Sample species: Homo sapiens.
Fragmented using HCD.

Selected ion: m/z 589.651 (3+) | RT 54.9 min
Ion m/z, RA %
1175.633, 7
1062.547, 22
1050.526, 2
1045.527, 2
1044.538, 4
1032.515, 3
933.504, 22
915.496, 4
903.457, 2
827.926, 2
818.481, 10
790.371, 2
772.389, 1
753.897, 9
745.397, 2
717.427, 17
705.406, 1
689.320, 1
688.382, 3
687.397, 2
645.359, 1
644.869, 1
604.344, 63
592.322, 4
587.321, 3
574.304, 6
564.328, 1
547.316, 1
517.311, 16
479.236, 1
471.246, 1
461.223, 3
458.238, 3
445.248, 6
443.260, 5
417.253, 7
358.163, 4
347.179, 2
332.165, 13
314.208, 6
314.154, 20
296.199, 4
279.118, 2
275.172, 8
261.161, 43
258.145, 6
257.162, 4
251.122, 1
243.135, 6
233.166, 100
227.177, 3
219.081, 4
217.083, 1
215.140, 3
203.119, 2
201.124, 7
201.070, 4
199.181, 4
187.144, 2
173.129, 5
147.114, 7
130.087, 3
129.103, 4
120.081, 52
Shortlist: {"LFMSLLEDTLSKQKN": "very strong"}
Molecular formula: C78H131N19O25S; Theoretical neutral mass: 1765.9284 Da; Species: Homo sapiens
Identified fragments: 233.166 = a2, 604.344 = y5, 120.081 = immonium F, 261.161 = b2, 1062.547 = y9, 933.504 = y8, 314.154 = int MSL-H2O, 717.427 = y6, 517.311 = y4, 332.165 = int MSL, 818.481 = y7, 753.897 = b13++, 1175.633 = y10, 201.124 = int SL, 574.304 = b5-H2O, 314.208 = int SLL, 445.248 = int MSLL, 243.135 = int LE, 173.129 = int SL-CO, 592.322 = b5, 358.163 = int LED, 915.496 = y8-H2O, 219.081 = int MS, 199.181 = int LL-CO, 1044.538 = y9-H2O, 296.199 = int SLL-H2O, 257.162 = int KQ, 201.070 = int MS-H2O, 215.140 = int TL, 688.382 = y12++, 227.177 = int LL, 461.223 = b4-H2O, 1032.515 = b9-H2O, 587.321 = y5-NH3, 1050.526 = b9, 745.397 = b13-NH3++, 279.118 = int FM, 187.144 = int TL-CO, 1045.527 = y9-NH3, 687.397 = b6-H2O, 564.328 = a5, 251.122 = int FM-CO, 471.246 = int LLED, 217.083 = int DT, 479.236 = b4, 644.869 = y11++, 705.406 = b6